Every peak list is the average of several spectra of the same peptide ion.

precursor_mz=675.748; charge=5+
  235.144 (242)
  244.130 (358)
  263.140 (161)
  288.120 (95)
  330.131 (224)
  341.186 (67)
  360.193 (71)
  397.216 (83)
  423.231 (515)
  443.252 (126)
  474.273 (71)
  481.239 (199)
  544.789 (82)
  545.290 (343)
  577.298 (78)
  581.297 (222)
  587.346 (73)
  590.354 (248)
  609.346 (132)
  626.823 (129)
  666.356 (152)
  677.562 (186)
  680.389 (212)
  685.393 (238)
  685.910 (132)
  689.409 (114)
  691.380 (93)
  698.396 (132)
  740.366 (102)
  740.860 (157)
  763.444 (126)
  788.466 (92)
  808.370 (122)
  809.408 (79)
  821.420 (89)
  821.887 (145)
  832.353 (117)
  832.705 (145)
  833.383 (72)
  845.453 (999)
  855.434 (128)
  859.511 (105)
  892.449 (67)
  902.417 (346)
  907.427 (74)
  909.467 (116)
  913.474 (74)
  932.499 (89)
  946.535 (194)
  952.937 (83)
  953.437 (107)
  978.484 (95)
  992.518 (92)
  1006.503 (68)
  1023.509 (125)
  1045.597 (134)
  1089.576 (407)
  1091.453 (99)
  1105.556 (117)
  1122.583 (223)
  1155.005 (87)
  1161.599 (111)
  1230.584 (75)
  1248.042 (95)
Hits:
#1 TPFKLEFYHQGMYFDTPVKINEVTATAVK, probability 90%
Modifications: none
Calculated mass: 3373.7057 Da
Explained intensity: 35%
Protein match: Glucans biosynthesis protein G (mdoG, P33136)
Residues the ladder does not order: T1-K4, E6-M12, F14-D15, P17-K19, N21-E22, T24-K29
Marked peaks: 590.354 = y6 | 689.409 = y7 +V | 932.499 = y9 +NE | 1045.597 = y10 +I | 685.393 = y13^2 +PVK | 474.273 = b4 | 587.346 = b5 +L | 740.366 = b12^2 | 821.887 = b13^2 +Y | 952.937 = b15^2 +FD | 698.396 = b6-H2O | 845.453 = b7-H2O | 423.231 = b7-H2O^2 | 244.130 = internal ATA | 740.860 = b12^2 M+1 | 953.437 = b15^2 M+1

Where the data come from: The sample material stems from Escherichia coli. The fragmentation method was HCD.